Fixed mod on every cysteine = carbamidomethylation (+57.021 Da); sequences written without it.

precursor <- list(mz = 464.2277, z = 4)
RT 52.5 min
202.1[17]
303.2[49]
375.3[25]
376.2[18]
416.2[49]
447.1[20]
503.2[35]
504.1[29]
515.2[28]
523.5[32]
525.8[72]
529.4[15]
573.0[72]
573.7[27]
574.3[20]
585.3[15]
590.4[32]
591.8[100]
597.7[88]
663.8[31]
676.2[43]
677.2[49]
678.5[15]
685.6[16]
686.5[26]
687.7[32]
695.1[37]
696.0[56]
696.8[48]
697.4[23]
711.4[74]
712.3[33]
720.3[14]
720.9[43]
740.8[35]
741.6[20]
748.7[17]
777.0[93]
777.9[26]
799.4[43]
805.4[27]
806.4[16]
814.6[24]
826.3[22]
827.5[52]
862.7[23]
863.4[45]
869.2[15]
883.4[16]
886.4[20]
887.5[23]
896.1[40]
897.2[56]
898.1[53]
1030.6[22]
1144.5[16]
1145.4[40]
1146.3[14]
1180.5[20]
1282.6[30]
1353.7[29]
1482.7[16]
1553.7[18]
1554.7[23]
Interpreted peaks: 202.1: z2 +AK, 303.2: z3 +T, 416.2: z4 +L, 529.4: z5 +L, 676.2: z6 +M[+15.9949], 805.4: z7 +E, 515.2: z9++ +SH, 1144.5: z10 +D, 573.0: z10++, 677.2: z12++ +AH, 740.8: z13++ +Q, 814.6: z14++ +M[+15.9949], 375.3: c3 +LPM[+15.9949], 503.2: c4 +Q, 574.3: c5 +A, 711.4: c6 +H, 826.3: c7 +D, 525.8: c9++ +SH, 590.4: c10++ +E, 663.8: c11++ +M[+15.9949], 720.3: c12++ +L, 777.0: c13++ +L, 827.5: c14++ +T, 862.7: z15++ or c15++
Best hit: LPM[+15.9949]QAHDSHEM[+15.9949]LLTAK
ID confidence: 99%
Modifications: oxidation on M3 and oxidation on M11; Elemental formula: C78H128N22O26S2; Theoretical neutral mass: 1852.8812 Da; Mass error: +0.3 ppm; Intensity explained: 42%; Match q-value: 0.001; Observed mass: 1852.882 Da; Order not shown by the fragments: L1-P2, S8-H9, A15-K16

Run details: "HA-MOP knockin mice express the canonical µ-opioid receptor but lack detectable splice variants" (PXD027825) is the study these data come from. The sample analysed here came from Mus musculus. Sample details: material: brain HA immunoprecipitate, HA-MOP gel band; genotype: HA-MOP knock-in (HA-tagged Oprm1); treatment: etonitazene; dose: 30 µg/kg i.p; time: 30 min; extract: anti-HA immunoprecipitation, in-gel tryptic digest. Protease used: trypsin. Fragmentation: ETD; instrument: LTQ Orbitrap Velos. Low-resolution MS/MS; allow 0.5 m/z on fragment masses.